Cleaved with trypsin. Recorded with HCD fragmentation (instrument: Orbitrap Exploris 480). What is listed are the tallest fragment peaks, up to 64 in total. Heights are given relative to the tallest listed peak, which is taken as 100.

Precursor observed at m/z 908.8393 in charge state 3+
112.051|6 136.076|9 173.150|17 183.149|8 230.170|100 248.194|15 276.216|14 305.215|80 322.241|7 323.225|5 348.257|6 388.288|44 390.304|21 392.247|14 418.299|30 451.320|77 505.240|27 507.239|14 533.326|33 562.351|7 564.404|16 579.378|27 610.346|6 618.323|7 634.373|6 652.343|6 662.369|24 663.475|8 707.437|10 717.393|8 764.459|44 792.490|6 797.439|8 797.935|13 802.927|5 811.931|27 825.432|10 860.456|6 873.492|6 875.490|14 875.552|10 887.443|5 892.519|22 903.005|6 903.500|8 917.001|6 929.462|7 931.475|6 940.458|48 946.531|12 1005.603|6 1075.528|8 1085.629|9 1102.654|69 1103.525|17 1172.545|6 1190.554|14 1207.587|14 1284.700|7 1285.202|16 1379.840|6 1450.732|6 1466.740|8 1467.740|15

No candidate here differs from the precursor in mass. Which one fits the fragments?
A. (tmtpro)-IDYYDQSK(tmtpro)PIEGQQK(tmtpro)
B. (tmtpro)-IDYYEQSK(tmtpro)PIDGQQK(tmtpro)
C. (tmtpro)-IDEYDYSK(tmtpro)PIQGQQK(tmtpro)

Result: C, (tmtpro)-IDEYDYSK(tmtpro)PIQGQQK(tmtpro). b and y ions with a match: 6 for A, 6 for B and 17 for C.

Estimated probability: 0.99
Fragment matches: 451.320 is y_1+, 579.378 is y_2+, 707.437 is y_3+, 764.459 is y_4+, 892.519 is y_5+, 1005.603 is y_6+, 1102.654 is y_7+, 418.299 is b_1+, 533.326 is b_2+, 662.369 is b_3+, 825.432 is b_4+, 940.458 is b_5+, 1103.525 is b_6+, 1190.554 is b_7+, 811.931 is b_8++, 860.456 is b_9++, 917.001 is b_10++, 562.351 is y_2-NH3+, 875.490 is y_5-NH3+, 1085.629 is y_7-NH3+, 1172.545 is b_7-H2O+, 802.927 is b_8-H2O++, 390.304 is a_1+, 634.373 is a_3+, 797.439 is a_4+, 1075.528 is a_6+, 652.343 is PIQGQQ internal, 136.076 is Imm-Y, 305.215 is intact tag